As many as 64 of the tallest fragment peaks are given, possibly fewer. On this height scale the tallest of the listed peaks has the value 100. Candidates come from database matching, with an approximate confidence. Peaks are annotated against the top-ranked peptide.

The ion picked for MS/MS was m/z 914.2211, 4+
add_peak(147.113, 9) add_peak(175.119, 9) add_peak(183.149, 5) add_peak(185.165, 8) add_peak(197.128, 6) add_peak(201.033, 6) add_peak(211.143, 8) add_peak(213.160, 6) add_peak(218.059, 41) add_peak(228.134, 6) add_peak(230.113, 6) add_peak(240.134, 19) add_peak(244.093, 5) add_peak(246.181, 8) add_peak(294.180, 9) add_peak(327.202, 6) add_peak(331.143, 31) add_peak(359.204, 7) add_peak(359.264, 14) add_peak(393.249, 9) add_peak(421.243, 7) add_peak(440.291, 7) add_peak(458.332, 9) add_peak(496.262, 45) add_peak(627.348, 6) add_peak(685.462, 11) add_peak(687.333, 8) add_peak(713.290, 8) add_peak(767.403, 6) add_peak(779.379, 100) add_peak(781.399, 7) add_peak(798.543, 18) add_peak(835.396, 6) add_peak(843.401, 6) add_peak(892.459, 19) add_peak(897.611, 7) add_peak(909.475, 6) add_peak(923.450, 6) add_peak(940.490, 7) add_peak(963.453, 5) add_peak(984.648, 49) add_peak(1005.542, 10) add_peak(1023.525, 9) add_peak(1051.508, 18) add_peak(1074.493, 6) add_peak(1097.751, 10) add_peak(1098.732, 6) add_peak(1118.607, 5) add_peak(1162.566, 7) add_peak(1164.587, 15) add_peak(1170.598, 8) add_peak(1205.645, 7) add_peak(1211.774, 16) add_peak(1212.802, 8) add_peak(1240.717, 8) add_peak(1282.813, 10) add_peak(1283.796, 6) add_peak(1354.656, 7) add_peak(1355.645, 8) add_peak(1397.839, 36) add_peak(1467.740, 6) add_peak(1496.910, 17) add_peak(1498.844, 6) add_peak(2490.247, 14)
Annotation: 175.119 [y1], 359.204 [y3], 496.262 [y4], 779.379 [y7], 892.459 [y8], 1005.542 [y9], 1205.645 [y11], 1467.740 [y13], 2490.247 [y22], 923.450 [b8], 1051.508 [b9], 1164.587 [b10], 294.180 [b3-H2O], 627.348 [b6-H2O], 393.249 [internal PPVV]
Top hit: TPLFSVYDQLPPVVTTWQNFDSLLIPADHPSR (confidence 90%)
Formula: C170H253N41O49
Precursor mass error: -0.4 ppm
Backbone bonds with an ion: 11 of 31
Measured neutral mass: 3652.855 Da
Order taken from the database: T1-D8, P11-N19, F20-D21, S22-L23, P26-D28, P30-S31

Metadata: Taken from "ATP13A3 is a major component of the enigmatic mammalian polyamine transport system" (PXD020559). organism=Cricetulus griseus. Conditions of this sample: strain: CHO cells; material: cells; extract: membrane fraction. Digested with trypsin. Acquisition instrument: Q Exactive HF. Fragment peaks have been charge-reduced to 1+ wherever their charge could be determined.